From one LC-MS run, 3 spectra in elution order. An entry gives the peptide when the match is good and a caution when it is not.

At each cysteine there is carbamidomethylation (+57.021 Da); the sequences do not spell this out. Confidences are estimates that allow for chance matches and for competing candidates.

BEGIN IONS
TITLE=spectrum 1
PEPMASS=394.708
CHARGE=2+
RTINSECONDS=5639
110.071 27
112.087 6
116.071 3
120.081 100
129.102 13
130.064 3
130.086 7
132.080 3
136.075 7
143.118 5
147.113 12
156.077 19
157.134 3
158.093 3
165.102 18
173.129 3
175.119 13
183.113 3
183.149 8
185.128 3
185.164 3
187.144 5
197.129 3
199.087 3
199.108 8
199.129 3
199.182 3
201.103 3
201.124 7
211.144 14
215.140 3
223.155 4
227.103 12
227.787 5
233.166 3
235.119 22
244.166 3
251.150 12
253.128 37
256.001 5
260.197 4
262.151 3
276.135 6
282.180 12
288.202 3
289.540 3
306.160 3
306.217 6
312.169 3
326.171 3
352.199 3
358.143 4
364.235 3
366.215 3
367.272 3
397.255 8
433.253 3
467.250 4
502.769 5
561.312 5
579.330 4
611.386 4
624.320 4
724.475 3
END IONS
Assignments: -
Sequence: no peptide assigned

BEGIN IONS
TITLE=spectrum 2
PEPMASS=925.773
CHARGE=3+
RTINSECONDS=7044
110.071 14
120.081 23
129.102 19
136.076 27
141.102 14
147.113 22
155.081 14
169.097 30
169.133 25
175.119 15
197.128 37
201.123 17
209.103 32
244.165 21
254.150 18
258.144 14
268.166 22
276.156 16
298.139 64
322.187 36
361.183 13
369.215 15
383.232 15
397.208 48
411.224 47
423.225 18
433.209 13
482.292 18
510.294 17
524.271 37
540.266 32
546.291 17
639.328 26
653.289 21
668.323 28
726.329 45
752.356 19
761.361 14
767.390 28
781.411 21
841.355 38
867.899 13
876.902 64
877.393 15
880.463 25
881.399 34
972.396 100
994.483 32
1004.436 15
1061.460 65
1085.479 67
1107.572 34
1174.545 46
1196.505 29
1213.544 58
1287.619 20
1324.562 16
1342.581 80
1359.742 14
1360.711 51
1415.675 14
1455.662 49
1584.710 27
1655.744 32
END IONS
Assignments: -
Sequence: none found

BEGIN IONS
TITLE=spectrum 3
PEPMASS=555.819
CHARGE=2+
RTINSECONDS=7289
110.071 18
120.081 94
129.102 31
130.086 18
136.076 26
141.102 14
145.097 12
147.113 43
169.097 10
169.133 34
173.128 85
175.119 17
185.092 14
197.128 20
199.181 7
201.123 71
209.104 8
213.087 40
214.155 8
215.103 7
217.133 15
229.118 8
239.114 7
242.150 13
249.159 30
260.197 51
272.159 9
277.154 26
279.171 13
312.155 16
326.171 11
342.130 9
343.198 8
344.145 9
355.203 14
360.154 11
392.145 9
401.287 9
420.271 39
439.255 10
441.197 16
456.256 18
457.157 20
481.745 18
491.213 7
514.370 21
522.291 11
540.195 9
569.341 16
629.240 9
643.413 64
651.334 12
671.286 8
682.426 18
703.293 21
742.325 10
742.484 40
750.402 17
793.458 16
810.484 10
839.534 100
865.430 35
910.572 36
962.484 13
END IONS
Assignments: -
Sequence: no reliable match
Some peaks fit a peptide that may have been co-isolated: APDEDTLIQLLTHAK [z=3] - 147.113 (y1); 169.097 (b2); 456.256 (y4); 569.341 (y5); 629.240 (b6); 682.426 (y6); 742.325 (b7); 810.484 (y7)

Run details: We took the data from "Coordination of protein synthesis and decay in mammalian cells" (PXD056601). The biological material was derived from Mus musculus. Digestion enzyme: trypsin. Spectra from Orbitrap Exploris 480, fragmentation method HCD.